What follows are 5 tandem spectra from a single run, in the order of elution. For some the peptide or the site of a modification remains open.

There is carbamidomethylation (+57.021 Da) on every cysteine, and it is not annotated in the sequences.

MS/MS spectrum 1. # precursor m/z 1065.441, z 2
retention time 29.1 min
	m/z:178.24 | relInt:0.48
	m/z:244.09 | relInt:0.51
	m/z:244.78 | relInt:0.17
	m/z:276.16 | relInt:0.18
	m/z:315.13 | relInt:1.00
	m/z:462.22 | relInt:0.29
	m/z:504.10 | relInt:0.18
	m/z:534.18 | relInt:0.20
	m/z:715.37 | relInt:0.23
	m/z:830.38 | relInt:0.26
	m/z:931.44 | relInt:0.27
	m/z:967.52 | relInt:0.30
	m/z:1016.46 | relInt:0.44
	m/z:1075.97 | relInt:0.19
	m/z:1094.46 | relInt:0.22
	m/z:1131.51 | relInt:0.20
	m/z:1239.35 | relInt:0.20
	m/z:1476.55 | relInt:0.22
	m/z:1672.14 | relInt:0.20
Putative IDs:
  DQALKDDDAETGLT(+79.97)DGEEK (fair, 75%)
  DQALKDDDAET(+79.97)GLTDGEEK (speculative, 15%)
Fragment ions (top candidate):
	m/z:178.24 | relInt:0.48 | ion:?
	m/z:244.09 | relInt:0.51 | ion:b2
	m/z:244.78 | relInt:0.17 | ion:?
	m/z:276.16 | relInt:0.18 | ion:y2
	m/z:315.13 | relInt:1.00 | ion:b3
	m/z:462.22 | relInt:0.29 | ion:y4
	m/z:504.10 | relInt:0.18 | ion:?
	m/z:534.18 | relInt:0.20 | ion:?
	m/z:715.37 | relInt:0.23 | ion:?
	m/z:830.38 | relInt:0.26 | ion:y8-H3PO4
	m/z:931.44 | relInt:0.27 | ion:y9-H3PO4
	m/z:967.52 | relInt:0.30 | ion:?
	m/z:1016.46 | relInt:0.44 | ion:precursor-H3PO4++
	m/z:1075.97 | relInt:0.19 | ion:?
	m/z:1094.46 | relInt:0.22 | ion:?
	m/z:1131.51 | relInt:0.20 | ion:y11-H3PO4
	m/z:1239.35 | relInt:0.20 | ion:?
	m/z:1476.55 | relInt:0.22 | ion:?
	m/z:1672.14 | relInt:0.20 | ion:?

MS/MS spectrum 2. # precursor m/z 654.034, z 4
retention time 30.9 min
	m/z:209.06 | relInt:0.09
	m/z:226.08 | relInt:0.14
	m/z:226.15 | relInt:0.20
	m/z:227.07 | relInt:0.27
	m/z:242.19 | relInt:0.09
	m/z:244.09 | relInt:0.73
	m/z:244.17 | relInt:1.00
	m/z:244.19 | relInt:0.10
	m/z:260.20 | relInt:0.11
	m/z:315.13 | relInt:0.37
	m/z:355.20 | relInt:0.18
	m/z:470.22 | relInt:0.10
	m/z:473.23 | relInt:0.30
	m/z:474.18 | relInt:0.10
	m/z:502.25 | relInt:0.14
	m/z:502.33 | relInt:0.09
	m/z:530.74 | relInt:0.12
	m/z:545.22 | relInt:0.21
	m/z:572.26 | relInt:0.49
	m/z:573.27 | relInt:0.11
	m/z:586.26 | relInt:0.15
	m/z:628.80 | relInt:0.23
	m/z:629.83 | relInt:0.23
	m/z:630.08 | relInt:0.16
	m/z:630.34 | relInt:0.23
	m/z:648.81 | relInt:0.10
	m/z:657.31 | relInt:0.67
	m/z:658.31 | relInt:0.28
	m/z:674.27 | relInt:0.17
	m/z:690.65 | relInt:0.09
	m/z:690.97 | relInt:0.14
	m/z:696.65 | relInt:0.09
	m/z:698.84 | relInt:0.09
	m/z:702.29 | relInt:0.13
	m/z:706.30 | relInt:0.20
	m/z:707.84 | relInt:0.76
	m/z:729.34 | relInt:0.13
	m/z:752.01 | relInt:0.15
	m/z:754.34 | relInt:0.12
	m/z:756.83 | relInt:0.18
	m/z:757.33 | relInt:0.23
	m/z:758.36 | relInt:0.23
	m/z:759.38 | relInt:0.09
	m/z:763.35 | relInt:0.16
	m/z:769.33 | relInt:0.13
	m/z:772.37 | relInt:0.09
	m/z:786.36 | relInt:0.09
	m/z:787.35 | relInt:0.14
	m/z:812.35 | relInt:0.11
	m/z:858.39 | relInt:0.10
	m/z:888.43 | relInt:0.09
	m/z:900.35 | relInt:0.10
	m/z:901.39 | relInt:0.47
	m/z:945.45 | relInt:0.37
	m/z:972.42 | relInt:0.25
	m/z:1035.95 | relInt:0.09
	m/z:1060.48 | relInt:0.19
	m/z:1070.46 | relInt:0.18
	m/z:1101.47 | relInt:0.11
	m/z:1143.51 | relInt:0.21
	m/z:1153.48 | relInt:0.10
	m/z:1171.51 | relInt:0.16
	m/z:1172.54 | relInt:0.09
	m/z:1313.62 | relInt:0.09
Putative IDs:
  DQALKDDDAETGLT(+79.97)DGEEKEEPK (firm, 99%)
PTMs: phosphorylation on T14
Calculated monoisotopic mass: 2612.1014 Da
Backbone bonds with an ion: 14 of 22
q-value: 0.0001
Fragment ions:
	m/z:209.06 | relInt:0.09 | ion:?
	m/z:226.08 | relInt:0.14 | ion:b2-H2O
	m/z:226.15 | relInt:0.20 | ion:y2-H2O
	m/z:227.07 | relInt:0.27 | ion:b2-NH3
	m/z:242.19 | relInt:0.09 | ion:int LK
	m/z:244.09 | relInt:0.73 | ion:b2
	m/z:244.17 | relInt:1.00 | ion:y2
	m/z:244.19 | relInt:0.10 | ion:?
	m/z:260.20 | relInt:0.11 | ion:?
	m/z:315.13 | relInt:0.37 | ion:b3
	m/z:355.20 | relInt:0.18 | ion:y3-H2O
	m/z:470.22 | relInt:0.10 | ion:?
	m/z:473.23 | relInt:0.30 | ion:y8++
	m/z:474.18 | relInt:0.10 | ion:int KDDD
	m/z:502.25 | relInt:0.14 | ion:y4
	m/z:502.33 | relInt:0.09 | ion:?
	m/z:530.74 | relInt:0.12 | ion:y9++
	m/z:545.22 | relInt:0.21 | ion:?
	m/z:572.26 | relInt:0.49 | ion:y10-H3PO4++
	m/z:573.27 | relInt:0.11 | ion:?
	m/z:586.26 | relInt:0.15 | ion:?
	m/z:628.80 | relInt:0.23 | ion:y11-H3PO4++
	m/z:629.83 | relInt:0.23 | ion:?
	m/z:630.08 | relInt:0.16 | ion:?
	m/z:630.34 | relInt:0.23 | ion:y5
	m/z:648.81 | relInt:0.10 | ion:?
	m/z:657.31 | relInt:0.67 | ion:y12-H3PO4++
	m/z:658.31 | relInt:0.28 | ion:?
	m/z:674.27 | relInt:0.17 | ion:?
	m/z:690.65 | relInt:0.09 | ion:?
	m/z:690.97 | relInt:0.14 | ion:?
	m/z:696.65 | relInt:0.09 | ion:?
	m/z:698.84 | relInt:0.09 | ion:?
	m/z:702.29 | relInt:0.13 | ion:?
	m/z:706.30 | relInt:0.20 | ion:y12++
	m/z:707.84 | relInt:0.76 | ion:y13-H3PO4++
	m/z:729.34 | relInt:0.13 | ion:?
	m/z:752.01 | relInt:0.15 | ion:?
	m/z:754.34 | relInt:0.12 | ion:?
	m/z:756.83 | relInt:0.18 | ion:y13++
	m/z:757.33 | relInt:0.23 | ion:y13++ iso1
	m/z:758.36 | relInt:0.23 | ion:?
	m/z:759.38 | relInt:0.09 | ion:y6
	m/z:763.35 | relInt:0.16 | ion:?
	m/z:769.33 | relInt:0.13 | ion:b7-NH3
	m/z:772.37 | relInt:0.09 | ion:?
	m/z:786.36 | relInt:0.09 | ion:b7
	m/z:787.35 | relInt:0.14 | ion:?
	m/z:812.35 | relInt:0.11 | ion:y14-H2O++
	m/z:858.39 | relInt:0.10 | ion:?
	m/z:888.43 | relInt:0.09 | ion:y7
	m/z:900.35 | relInt:0.10 | ion:?
	m/z:901.39 | relInt:0.47 | ion:b8
	m/z:945.45 | relInt:0.37 | ion:y8
	m/z:972.42 | relInt:0.25 | ion:b9
	m/z:1035.95 | relInt:0.09 | ion:?
	m/z:1060.48 | relInt:0.19 | ion:y9
	m/z:1070.46 | relInt:0.18 | ion:?
	m/z:1101.47 | relInt:0.11 | ion:b10
	m/z:1143.51 | relInt:0.21 | ion:y10-H3PO4
	m/z:1153.48 | relInt:0.10 | ion:?
	m/z:1171.51 | relInt:0.16 | ion:?
	m/z:1172.54 | relInt:0.09 | ion:?
	m/z:1313.62 | relInt:0.09 | ion:y12-H3PO4

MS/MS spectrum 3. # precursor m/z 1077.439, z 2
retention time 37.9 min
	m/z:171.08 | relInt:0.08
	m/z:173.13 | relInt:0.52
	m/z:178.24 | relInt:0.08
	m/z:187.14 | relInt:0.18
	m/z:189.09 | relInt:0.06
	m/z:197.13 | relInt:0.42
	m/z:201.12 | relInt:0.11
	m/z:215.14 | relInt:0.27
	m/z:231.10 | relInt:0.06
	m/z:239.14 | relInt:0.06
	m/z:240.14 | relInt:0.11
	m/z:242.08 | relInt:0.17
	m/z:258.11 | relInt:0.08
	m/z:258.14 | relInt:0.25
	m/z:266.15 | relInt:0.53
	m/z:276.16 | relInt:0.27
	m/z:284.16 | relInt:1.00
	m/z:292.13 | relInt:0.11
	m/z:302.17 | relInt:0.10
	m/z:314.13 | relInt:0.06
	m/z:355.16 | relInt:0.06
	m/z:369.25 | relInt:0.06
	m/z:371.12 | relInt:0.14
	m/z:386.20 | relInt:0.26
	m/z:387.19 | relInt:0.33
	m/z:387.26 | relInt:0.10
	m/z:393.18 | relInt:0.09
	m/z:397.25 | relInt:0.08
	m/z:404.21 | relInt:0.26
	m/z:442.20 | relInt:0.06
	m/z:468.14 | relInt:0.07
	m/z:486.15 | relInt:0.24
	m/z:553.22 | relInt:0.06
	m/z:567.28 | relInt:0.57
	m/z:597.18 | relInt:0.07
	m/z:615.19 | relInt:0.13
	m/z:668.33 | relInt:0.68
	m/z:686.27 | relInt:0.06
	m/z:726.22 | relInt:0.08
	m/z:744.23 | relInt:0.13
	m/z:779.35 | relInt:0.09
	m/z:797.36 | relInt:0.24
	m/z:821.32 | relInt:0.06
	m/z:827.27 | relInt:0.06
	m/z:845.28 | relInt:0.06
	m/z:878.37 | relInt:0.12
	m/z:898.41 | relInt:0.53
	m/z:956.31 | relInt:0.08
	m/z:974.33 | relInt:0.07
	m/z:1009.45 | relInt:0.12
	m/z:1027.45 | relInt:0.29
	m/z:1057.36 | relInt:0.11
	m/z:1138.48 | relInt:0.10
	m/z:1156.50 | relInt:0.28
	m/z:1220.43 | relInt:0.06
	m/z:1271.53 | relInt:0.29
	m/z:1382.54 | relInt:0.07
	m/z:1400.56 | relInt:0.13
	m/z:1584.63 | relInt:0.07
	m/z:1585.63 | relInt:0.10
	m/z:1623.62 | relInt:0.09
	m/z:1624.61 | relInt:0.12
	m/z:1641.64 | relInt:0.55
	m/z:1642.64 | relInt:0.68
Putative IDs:
  LTSIGS(+79.97)DEDEETETYQEK (firm, 99%)
PTMs: phosphorylation on S6
Calculated monoisotopic mass: 2152.8573 Da
Backbone bonds with an ion: 12 of 17
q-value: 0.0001
Fragment ions:
	m/z:171.08 | relInt:0.08 | ion:int TS-H2O
	m/z:173.13 | relInt:0.52 | ion:int SI-CO
	m/z:178.24 | relInt:0.08 | ion:?
	m/z:187.14 | relInt:0.18 | ion:a2
	m/z:189.09 | relInt:0.06 | ion:int TS
	m/z:197.13 | relInt:0.42 | ion:b2-H2O
	m/z:201.12 | relInt:0.11 | ion:int SI
	m/z:215.14 | relInt:0.27 | ion:b2
	m/z:231.10 | relInt:0.06 | ion:int ET
	m/z:239.14 | relInt:0.06 | ion:?
	m/z:240.14 | relInt:0.11 | ion:?
	m/z:242.08 | relInt:0.17 | ion:?
	m/z:258.11 | relInt:0.08 | ion:int QE
	m/z:258.14 | relInt:0.25 | ion:y2-H2O
	m/z:266.15 | relInt:0.53 | ion:?
	m/z:276.16 | relInt:0.27 | ion:y2
	m/z:284.16 | relInt:1.00 | ion:b3-H2O
	m/z:292.13 | relInt:0.11 | ion:int YQ
	m/z:302.17 | relInt:0.10 | ion:b3
	m/z:314.13 | relInt:0.06 | ion:?
	m/z:355.16 | relInt:0.06 | ion:?
	m/z:369.25 | relInt:0.06 | ion:?
	m/z:371.12 | relInt:0.14 | ion:?
	m/z:386.20 | relInt:0.26 | ion:y3-H2O
	m/z:387.19 | relInt:0.33 | ion:y3-NH3
	m/z:387.26 | relInt:0.10 | ion:?
	m/z:393.18 | relInt:0.09 | ion:int TYQ
	m/z:397.25 | relInt:0.08 | ion:b4-H2O
	m/z:404.21 | relInt:0.26 | ion:y3
	m/z:442.20 | relInt:0.06 | ion:?
	m/z:468.14 | relInt:0.07 | ion:?
	m/z:486.15 | relInt:0.24 | ion:?
	m/z:553.22 | relInt:0.06 | ion:?
	m/z:567.28 | relInt:0.57 | ion:y4
	m/z:597.18 | relInt:0.07 | ion:?
	m/z:615.19 | relInt:0.13 | ion:?
	m/z:668.33 | relInt:0.68 | ion:y5
	m/z:686.27 | relInt:0.06 | ion:?
	m/z:726.22 | relInt:0.08 | ion:?
	m/z:744.23 | relInt:0.13 | ion:?
	m/z:779.35 | relInt:0.09 | ion:y6-H2O
	m/z:797.36 | relInt:0.24 | ion:y6
	m/z:821.32 | relInt:0.06 | ion:y14-H3PO4++
	m/z:827.27 | relInt:0.06 | ion:?
	m/z:845.28 | relInt:0.06 | ion:?
	m/z:878.37 | relInt:0.12 | ion:?
	m/z:898.41 | relInt:0.53 | ion:y7
	m/z:956.31 | relInt:0.08 | ion:?
	m/z:974.33 | relInt:0.07 | ion:?
	m/z:1009.45 | relInt:0.12 | ion:y8-H2O
	m/z:1027.45 | relInt:0.29 | ion:y8
	m/z:1057.36 | relInt:0.11 | ion:?
	m/z:1138.48 | relInt:0.10 | ion:y9-H2O
	m/z:1156.50 | relInt:0.28 | ion:y9
	m/z:1220.43 | relInt:0.06 | ion:?
	m/z:1271.53 | relInt:0.29 | ion:y10
	m/z:1382.54 | relInt:0.07 | ion:y11-H2O
	m/z:1400.56 | relInt:0.13 | ion:y11
	m/z:1584.63 | relInt:0.07 | ion:y13-H3PO4
	m/z:1585.63 | relInt:0.10 | ion:y13-H3PO4 iso1
	m/z:1623.62 | relInt:0.09 | ion:?
	m/z:1624.61 | relInt:0.12 | ion:?
	m/z:1641.64 | relInt:0.55 | ion:y14-H3PO4
	m/z:1642.64 | relInt:0.68 | ion:y14-H3PO4 iso1

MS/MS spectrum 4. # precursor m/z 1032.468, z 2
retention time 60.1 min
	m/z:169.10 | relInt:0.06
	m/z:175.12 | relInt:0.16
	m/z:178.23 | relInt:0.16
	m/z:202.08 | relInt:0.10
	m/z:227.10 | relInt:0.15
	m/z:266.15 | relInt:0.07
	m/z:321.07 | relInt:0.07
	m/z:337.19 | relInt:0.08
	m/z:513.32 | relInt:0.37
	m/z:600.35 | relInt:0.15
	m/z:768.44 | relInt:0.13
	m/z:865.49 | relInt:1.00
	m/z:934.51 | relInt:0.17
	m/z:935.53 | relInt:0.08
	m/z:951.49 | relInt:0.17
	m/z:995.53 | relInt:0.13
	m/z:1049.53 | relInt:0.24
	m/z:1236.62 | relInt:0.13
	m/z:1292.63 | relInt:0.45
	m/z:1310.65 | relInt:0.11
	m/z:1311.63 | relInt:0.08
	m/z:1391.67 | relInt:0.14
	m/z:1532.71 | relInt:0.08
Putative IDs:
  NSAGGTSVGWDS(+79.97)PPASPLQR (good, 90%)
PTMs: phosphorylation on S12
Calculated monoisotopic mass: 2062.9109 Da
Backbone bonds with an ion: 6 of 19
Fragment ions:
	m/z:169.10 | relInt:0.06 | ion:int PA
	m/z:175.12 | relInt:0.16 | ion:y1
	m/z:178.23 | relInt:0.16 | ion:?
	m/z:202.08 | relInt:0.10 | ion:b2
	m/z:227.10 | relInt:0.15 | ion:?
	m/z:266.15 | relInt:0.07 | ion:int PPA
	m/z:321.07 | relInt:0.07 | ion:?
	m/z:337.19 | relInt:0.08 | ion:?
	m/z:513.32 | relInt:0.37 | ion:y4
	m/z:600.35 | relInt:0.15 | ion:y5
	m/z:768.44 | relInt:0.13 | ion:y7
	m/z:865.49 | relInt:1.00 | ion:y8
	m/z:934.51 | relInt:0.17 | ion:y9-H3PO4
	m/z:935.53 | relInt:0.08 | ion:?
	m/z:951.49 | relInt:0.17 | ion:?
	m/z:995.53 | relInt:0.13 | ion:?
	m/z:1049.53 | relInt:0.24 | ion:y10-H3PO4
	m/z:1236.62 | relInt:0.13 | ion:?
	m/z:1292.63 | relInt:0.45 | ion:y12-H3PO4
	m/z:1310.65 | relInt:0.11 | ion:?
	m/z:1311.63 | relInt:0.08 | ion:?
	m/z:1391.67 | relInt:0.14 | ion:?
	m/z:1532.71 | relInt:0.08 | ion:?

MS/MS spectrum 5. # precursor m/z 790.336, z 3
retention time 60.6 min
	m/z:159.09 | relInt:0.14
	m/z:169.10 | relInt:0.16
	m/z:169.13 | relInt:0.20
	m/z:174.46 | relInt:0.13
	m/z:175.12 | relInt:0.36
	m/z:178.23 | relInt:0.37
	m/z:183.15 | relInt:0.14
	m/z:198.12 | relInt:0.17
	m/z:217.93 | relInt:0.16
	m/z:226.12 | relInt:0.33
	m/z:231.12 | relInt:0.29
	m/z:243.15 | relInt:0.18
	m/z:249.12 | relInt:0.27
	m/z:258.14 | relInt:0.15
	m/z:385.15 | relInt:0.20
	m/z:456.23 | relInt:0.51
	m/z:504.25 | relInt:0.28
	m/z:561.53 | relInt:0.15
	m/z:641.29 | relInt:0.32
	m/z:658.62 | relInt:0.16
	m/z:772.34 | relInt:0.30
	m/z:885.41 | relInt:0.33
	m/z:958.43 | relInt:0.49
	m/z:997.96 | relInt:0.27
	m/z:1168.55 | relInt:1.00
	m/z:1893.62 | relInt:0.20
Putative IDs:
  EFGS(+79.97)VDDENKPIWMHAEER (good, 90%)
PTMs: phosphorylation on S4
Calculated monoisotopic mass: 2367.9831 Da
Backbone bonds with an ion: 6 of 18
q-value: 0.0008
Fragment ions:
	m/z:159.09 | relInt:0.14 | ion:immonium W
	m/z:169.10 | relInt:0.16 | ion:?
	m/z:169.13 | relInt:0.20 | ion:?
	m/z:174.46 | relInt:0.13 | ion:?
	m/z:175.12 | relInt:0.36 | ion:y1
	m/z:178.23 | relInt:0.37 | ion:?
	m/z:183.15 | relInt:0.14 | ion:?
	m/z:198.12 | relInt:0.17 | ion:?
	m/z:217.93 | relInt:0.16 | ion:?
	m/z:226.12 | relInt:0.33 | ion:?
	m/z:231.12 | relInt:0.29 | ion:?
	m/z:243.15 | relInt:0.18 | ion:?
	m/z:249.12 | relInt:0.27 | ion:a2
	m/z:258.14 | relInt:0.15 | ion:?
	m/z:385.15 | relInt:0.20 | ion:?
	m/z:456.23 | relInt:0.51 | ion:?
	m/z:504.25 | relInt:0.28 | ion:?
	m/z:561.53 | relInt:0.15 | ion:?
	m/z:641.29 | relInt:0.32 | ion:y5
	m/z:658.62 | relInt:0.16 | ion:?
	m/z:772.34 | relInt:0.30 | ion:y6
	m/z:885.41 | relInt:0.33 | ion:y14++
	m/z:958.43 | relInt:0.49 | ion:y7
	m/z:997.96 | relInt:0.27 | ion:y17-H3PO4++
	m/z:1168.55 | relInt:1.00 | ion:y9
	m/z:1893.62 | relInt:0.20 | ion:?

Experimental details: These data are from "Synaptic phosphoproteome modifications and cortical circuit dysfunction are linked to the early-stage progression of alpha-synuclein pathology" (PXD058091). The sample material stems from Mus musculus. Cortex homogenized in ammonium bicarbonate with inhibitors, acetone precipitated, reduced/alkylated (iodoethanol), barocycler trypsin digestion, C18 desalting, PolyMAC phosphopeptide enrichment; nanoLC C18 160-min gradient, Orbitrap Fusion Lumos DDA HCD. Sample details: strain: C57; material: sensorimotor cortex homogenate; treatment: alpha-synuclein preformed fibrils; time: 3 months post-injection; extract: phosphopeptide enrichment (PolyMAC). Protein digestion was performed with trypsin. Measured on Orbitrap Fusion Lumos (HCD).